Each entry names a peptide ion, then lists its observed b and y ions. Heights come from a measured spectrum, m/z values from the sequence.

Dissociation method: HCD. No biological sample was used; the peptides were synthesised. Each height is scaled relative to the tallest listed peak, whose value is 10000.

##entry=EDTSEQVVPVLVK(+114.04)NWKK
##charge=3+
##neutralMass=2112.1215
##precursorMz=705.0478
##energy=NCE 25
m/z (Th)  I(rel)  assignment
147.113  800  y_1
245.077  1700  b_2
346.124  800  b_3
433.157  100  b_4
458.772  300  y_6++
515.314  300  y_7++
562.199  500  b_5
575.330  400  y_4
613.374  10000  y_9++
662.909  6401  y_10++
690.258  400  b_6
712.443  5801  y_11++
776.472  7500  y_12++
789.326  500  b_7
817.468  800  y_5
840.993  3601  y_13++
884.509  3601  y_14++
888.395  300  b_8
916.536  700  y_6
935.033  2200  y_15++
992.547  500  y_16++
1029.620  700  y_7
1225.742  5698  y_9
1324.810  600  y_10
1423.878  300  y_11
//

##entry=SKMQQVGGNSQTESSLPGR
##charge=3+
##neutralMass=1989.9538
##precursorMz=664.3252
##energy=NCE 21
m/z (Th)  I(rel)  assignment
329.193  10000  y_3
423.719  909  y_8++
442.277  1818  y_4
509.243  909  b_10++
529.309  3635  y_5
573.272  1818  b_11++
603.292  1818  b_5
616.341  9092  y_6
623.796  2727  b_12++
645.308  2727  y_13++
688.317  3635  b_13++
694.842  1818  y_14++
702.360  3635  b_6
731.833  909  b_14++
745.384  5454  y_7
816.403  5454  b_8
831.891  1818  b_16++
846.432  6362  y_8
930.446  909  b_9
974.490  909  y_9
1145.537  909  b_11
//

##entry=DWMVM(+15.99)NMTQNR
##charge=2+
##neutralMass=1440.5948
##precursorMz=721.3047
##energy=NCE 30
m/z (Th)  I(rel)  assignment
175.119  900  y_1
289.162  800  y_2
302.114  10000  b_2
417.220  1000  y_3
433.154  3201  b_3
455.697  200  y_7++
505.231  300  y_8++
518.268  2500  y_4
532.222  800  b_4
570.752  200  y_9++
649.309  1100  y_5
763.352  3000  y_6
910.387  4900  y_7
1009.455  3501  y_8
1140.496  1300  y_9
//

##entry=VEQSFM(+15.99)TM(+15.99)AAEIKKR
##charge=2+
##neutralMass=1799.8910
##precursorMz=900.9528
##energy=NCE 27
m/z (Th)  I(rel)  assignment
175.119  5000  y_1
229.118  2400  b_2
303.214  2800  y_2
357.177  2500  b_3
431.309  3799  y_3
444.209  1600  b_4
544.393  3000  y_4
591.277  1100  b_5
605.818  1300  y_10++
673.436  2000  y_5
679.352  2300  y_11++
722.868  5601  y_12++
738.313  700  b_6
744.473  2500  y_6
786.897  10000  y_13++
815.510  2900  y_7
851.419  3899  y_14++
962.545  1801  y_8
1057.433  500  b_9
1063.593  4299  y_9
1210.628  3101  y_10
1257.513  500  b_11
1357.697  1500  y_11
1444.729  1600  y_12
1626.787  800  b_14
//

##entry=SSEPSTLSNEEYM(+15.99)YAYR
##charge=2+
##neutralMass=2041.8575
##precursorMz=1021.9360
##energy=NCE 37
m/z (Th)  I(rel)  assignment
175.071  3601  b_2
175.119  10000  y_1
304.114  1600  b_3
338.182  6802  y_2
401.167  800  b_4
409.219  7598  y_3
572.283  8799  y_4
589.246  400  b_6
719.318  3601  y_5
882.381  5200  y_6
1011.424  4800  y_7
1140.467  3601  y_8
1254.510  3601  y_9
1324.554  1200  b_12
1341.542  8398  y_10
1454.626  2400  y_11
1555.673  1200  y_12
1642.705  1200  y_13
1739.758  800  y_14
//

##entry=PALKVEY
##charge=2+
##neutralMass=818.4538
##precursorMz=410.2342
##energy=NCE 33
m/z (Th)  I(rel)  assignment
169.097  10000  b_2
182.081  6699  y_1
255.176  400  b_5++
282.181  5601  b_3
311.124  600  y_2
319.697  1000  b_6++
410.276  1899  b_4
509.345  1300  b_5
538.287  3501  y_4
638.387  1500  b_6
651.371  2500  y_5
722.408  2900  y_6
//

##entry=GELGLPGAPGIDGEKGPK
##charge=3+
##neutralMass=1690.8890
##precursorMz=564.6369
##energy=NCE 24
m/z (Th)  I(rel)  assignment
187.071  700  b_2
300.155  400  b_3
357.177  500  b_4
470.261  800  b_5
499.269  400  y_10++
534.788  100  y_11++
563.299  200  y_12++
611.825  10000  y_13++
668.367  500  y_14++
696.878  2100  y_15++
753.420  1200  y_16++
997.531  400  y_10
//

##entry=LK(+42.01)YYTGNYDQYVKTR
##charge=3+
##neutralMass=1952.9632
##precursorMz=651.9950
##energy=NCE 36
m/z (Th)  I(rel)  assignment
175.119  2400  y_1
276.167  3301  y_2
284.197  10000  b_2
333.700  200  y_5++
397.730  300  y_6++
404.262  5698  y_3
447.260  2100  b_3
455.243  600  y_7++
503.330  4199  y_4
536.775  1200  y_8++
593.796  1000  y_9++
610.324  100  b_4
622.307  2800  y_10++
666.393  5098  y_5
672.831  3799  y_11++
754.362  1500  y_12++
794.452  7202  y_6
835.894  700  y_13++
882.436  300  b_7
909.479  6802  y_7
1072.542  3799  y_8
1186.585  1801  y_9
1243.607  5200  y_10
1344.654  5098  y_11
1507.718  700  y_12
//

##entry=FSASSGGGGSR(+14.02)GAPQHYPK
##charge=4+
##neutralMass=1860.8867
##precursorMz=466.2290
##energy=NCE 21
m/z (Th)  I(rel)  assignment
235.108  6899  b_2
244.166  600  y_2
306.145  600  b_3
385.203  500  y_6++
393.177  500  b_4
407.229  400  y_3
423.555  300  y_12+++
442.562  1200  y_13+++
461.569  4500  y_14+++
485.896  100  b_16+++
490.580  8799  y_15+++
519.590  9800  y_16+++
540.250  100  b_17+++
543.269  10000  y_17+++
544.288  700  y_4
547.255  100  b_13++
572.280  4500  y_18+++
606.318  500  y_11++
634.828  1801  y_12++
663.339  3501  y_13++
691.850  8999  y_14++
735.366  10000  y_15++
769.399  400  y_6
778.882  5498  y_16++
//